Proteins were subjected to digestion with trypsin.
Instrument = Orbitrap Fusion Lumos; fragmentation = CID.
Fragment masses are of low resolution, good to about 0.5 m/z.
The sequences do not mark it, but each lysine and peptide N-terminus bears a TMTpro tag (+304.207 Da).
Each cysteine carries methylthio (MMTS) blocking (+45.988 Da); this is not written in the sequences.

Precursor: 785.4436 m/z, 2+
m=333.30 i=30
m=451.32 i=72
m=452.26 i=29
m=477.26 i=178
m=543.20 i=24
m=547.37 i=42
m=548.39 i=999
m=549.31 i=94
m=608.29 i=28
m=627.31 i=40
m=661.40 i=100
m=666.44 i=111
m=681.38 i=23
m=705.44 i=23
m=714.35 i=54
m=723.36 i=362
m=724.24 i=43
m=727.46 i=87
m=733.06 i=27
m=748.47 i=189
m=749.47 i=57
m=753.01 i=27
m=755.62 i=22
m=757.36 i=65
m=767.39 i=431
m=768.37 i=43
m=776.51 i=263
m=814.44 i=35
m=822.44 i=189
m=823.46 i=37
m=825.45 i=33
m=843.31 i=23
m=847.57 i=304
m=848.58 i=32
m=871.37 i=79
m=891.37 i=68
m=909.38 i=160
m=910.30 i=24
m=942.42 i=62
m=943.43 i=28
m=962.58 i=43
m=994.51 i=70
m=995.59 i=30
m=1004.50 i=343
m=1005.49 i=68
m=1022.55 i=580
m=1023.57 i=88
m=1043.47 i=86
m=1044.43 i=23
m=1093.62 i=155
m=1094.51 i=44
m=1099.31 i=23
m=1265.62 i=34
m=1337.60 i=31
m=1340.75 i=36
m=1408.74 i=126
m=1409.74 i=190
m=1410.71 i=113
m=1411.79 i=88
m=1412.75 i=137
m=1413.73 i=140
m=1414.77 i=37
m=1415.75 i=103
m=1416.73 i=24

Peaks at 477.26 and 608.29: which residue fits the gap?
A gap of 131.03 fits methionine (M), residue mass 131.04.

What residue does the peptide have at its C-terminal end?
Lysine, written K.

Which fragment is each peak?
y1 +K (451.32) | y2 +P (548.39) | y3 +L (661.40) | y4 +S (748.47) | y5 +V (847.57) | y6 +D (962.58) | y7 +M (1093.62) | y7^2 (547.37) | b2 +GD (477.26) | b3 +M (608.29) | b4 +D (723.36) | b5 +V (822.44) | b6 +S (909.38) | b7 +L (1022.55) | b4-H2O (705.44) | b6-H2O (891.37) | b7-H2O (1004.50) | a7 (994.51) | parent-H2O^2 (776.51) | y1 M+1 (452.26) | y2 M+1 (549.31) | b4 M+1 (724.24) | y4 M+1 (749.47) | b5 M+1 (823.46) | y5 M+1 (848.58) | b6 M+1 (910.30) | b7-H2O M+1 (1005.49) | b7 M+1 (1023.57) | y7 M+1 (1094.51)

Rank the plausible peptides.
GDMDVSLPK - 0.99

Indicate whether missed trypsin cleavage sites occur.
The peptide contains none.

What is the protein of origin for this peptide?
Neuroblast differentiation-associated protein AHNAK (AHNAK, Q09666), residues 3107 to 3115.